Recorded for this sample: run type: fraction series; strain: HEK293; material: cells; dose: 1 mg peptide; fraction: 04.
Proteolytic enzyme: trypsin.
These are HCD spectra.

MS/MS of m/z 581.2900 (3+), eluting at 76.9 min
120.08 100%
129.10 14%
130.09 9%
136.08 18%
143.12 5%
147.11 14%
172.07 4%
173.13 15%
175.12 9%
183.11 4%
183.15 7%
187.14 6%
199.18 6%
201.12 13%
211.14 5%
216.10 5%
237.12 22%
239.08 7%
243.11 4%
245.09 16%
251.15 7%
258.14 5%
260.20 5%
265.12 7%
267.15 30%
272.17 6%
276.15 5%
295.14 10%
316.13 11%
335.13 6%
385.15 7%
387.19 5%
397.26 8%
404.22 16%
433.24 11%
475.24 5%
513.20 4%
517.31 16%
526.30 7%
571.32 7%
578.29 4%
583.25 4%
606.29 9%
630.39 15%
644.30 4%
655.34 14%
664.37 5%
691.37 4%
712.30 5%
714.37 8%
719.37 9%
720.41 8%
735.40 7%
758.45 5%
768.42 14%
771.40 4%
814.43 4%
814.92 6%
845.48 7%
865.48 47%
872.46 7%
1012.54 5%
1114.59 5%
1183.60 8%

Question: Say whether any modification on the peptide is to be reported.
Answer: Yes. Present: deamidation on Q11.

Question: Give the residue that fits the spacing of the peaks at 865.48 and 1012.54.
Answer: The step is 147.06; phenylalanine (F) has residue mass 147.07 and matches it.

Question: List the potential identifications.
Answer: FFTYGNFPLEQ[Deamidated]HLK, high, 99%

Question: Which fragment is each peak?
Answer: imm(F) 120.08, y(7) 865.48, a(2) 267.15, int(TY-CO) 237.12, imm(Y) 136.08, y(1)-H2O 129.10, y(6) 768.42, y(5) 655.34, y(1) 147.11, y(7)^2+ 433.24, b(2) 295.14, int(PLEQ[Deamidated]H) 606.29, y(1)-NH3 130.09, int(PLEQ[Deamidated]HL) 719.37, y(10) 1183.60, y(3) 397.26, int(PL-CO) 183.15, int(HL) 251.15, y(4) 526.30, int(TY) 265.12, int(YGN) 335.13, y(8) 1012.54, int(PL) 211.14, y(2) 260.20, b(6)-H2O 712.30, int(GN) 172.07

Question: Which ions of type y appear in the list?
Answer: y1, y2, y3, y4, y5, y6, y7, y8 and y10.

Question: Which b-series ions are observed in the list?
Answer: b2.